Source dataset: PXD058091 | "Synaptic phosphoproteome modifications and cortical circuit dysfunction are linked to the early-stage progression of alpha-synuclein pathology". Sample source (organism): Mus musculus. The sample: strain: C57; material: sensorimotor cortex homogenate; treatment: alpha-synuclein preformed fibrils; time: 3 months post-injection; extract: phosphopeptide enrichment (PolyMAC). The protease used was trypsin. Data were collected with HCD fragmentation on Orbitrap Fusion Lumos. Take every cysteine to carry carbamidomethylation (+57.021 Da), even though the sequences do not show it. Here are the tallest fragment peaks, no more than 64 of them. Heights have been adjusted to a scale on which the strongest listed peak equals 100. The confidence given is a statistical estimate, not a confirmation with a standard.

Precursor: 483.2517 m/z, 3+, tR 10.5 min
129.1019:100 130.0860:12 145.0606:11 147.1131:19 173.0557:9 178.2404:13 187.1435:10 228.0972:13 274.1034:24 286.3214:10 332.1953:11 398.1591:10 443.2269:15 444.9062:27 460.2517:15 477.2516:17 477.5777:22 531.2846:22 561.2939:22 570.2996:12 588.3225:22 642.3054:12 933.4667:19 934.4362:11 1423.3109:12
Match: DGTLKEDKTQGQK
P(correct): 99%
Formula: C59H102N18O24
Error: +1.3 ppm
Bond coverage: 9 of 12
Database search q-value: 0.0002
Protein: Microtubule-associated protein 1A (Map1a, Q9QYR6)
Position in protein: 1548-1560
Species: Mus musculus
Measured neutral mass: 1446.733 Da
Order not shown by the fragments: E6-K8, G11-Q12
Ions assigned: {"129.1019": "y1-18", "444.9062": "y12(3+)", "274.1034": "b3", "477.5777": "parent-17(3+)", "561.2939": "y5", "531.2846": "y9(2+)", "933.4667": "y8", "147.1131": "y1", "477.2516": "parent-18(3+)", "460.2517": "y4", "443.2269": "y4-17", "130.0860": "y1-17", "332.1953": "y3", "145.0606": "a2", "173.0557": "b2"}